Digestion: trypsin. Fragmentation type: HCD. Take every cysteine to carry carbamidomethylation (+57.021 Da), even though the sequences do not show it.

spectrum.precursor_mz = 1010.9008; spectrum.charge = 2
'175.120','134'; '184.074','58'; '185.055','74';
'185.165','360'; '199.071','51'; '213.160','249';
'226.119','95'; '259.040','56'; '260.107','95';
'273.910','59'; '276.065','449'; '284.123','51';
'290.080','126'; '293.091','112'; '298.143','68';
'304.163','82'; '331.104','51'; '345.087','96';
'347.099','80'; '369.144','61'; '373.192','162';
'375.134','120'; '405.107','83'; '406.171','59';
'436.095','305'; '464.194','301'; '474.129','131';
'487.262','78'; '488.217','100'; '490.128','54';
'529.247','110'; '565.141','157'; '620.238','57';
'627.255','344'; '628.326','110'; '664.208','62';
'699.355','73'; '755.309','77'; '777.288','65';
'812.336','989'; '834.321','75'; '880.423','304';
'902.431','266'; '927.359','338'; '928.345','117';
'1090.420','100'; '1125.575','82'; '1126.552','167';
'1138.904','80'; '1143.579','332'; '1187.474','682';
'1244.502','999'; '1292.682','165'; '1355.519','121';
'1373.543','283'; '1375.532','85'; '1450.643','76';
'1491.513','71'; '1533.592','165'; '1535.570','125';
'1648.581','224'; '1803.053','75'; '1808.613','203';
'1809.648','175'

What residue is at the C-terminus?
The residue is arginine (R).

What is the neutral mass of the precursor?
2019.787 Da, from (m/z − 1.00728) × 2.

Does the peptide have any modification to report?
Negative.

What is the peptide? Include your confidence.
#1 IVCDCEGPYDGQYCER [very strong, 99%]

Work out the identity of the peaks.
175.120 y1, 185.165 a2, 213.160 b2, 260.107 int(VC), 276.065 int(CD), 284.123 int(EGP), 290.080 int(CE), 304.163 y2, 347.099 int(CEG), 373.192 b3, 375.134 int(VCD), 405.107 int(DCE), 436.095 int(CDC), 464.194 y3, 488.217 b4, 565.141 int(CDCE), 627.255 y4, 755.309 y5, 777.288 b6, 812.336 y6, 834.321 b7, 927.359 y7, 1090.420 y8, 1187.474 y9, 1244.502 y10, 1355.519 y11-H2O, 1373.543 y11, 1533.592 y12, 1648.581 y13, 1808.613 y14

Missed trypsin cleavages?
Count: 0.